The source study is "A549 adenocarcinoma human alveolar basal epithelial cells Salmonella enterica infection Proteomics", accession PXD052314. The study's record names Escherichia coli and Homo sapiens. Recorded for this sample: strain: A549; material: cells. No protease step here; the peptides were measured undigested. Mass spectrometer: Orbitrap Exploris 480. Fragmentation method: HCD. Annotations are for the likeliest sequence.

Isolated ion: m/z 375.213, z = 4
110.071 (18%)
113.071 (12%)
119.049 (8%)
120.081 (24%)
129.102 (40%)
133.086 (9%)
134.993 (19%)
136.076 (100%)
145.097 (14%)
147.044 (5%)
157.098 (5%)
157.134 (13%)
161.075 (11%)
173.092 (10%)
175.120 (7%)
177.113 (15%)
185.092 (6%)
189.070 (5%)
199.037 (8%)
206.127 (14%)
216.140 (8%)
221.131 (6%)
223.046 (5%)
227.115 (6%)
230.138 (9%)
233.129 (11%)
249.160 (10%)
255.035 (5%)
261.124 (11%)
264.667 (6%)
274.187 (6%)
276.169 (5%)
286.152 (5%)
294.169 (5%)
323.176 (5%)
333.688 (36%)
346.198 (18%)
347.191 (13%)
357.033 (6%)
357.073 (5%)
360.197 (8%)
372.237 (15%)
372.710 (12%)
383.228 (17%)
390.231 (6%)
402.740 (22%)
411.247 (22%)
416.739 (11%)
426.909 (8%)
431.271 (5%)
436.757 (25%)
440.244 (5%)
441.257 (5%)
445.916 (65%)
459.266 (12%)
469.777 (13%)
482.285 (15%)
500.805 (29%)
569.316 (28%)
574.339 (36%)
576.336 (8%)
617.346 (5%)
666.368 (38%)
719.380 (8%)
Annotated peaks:
274.187,y2
411.247,y3
206.127,y3(2+)
482.285,y4
569.316,y5
666.368,y6
333.688,y6(2+)
390.231,y7(2+)
347.191,y9(3+)
372.237,b3
459.266,b4
230.138,b4(2+)
719.380,b6
360.197,b6(2+)
416.739,b7(2+)
233.129,y4-17(2+)
227.115,b2-17
441.257,b4-18
221.131,b4-18(2+)
431.271,a4
157.098,int. SP-28
185.092,int. SP
261.124,int. PY
294.169,int. HR
110.071,Imm-H
136.076,Imm-Y
Possible sequences:
- SRKSPYLPSAHRV - 99%
Theoretical neutral mass: 1496.8212 Da | Cleavages seen: 8 of 12 | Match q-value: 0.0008 | Order not shown by the fragments: S1-K3, P5-Y6, R12-V13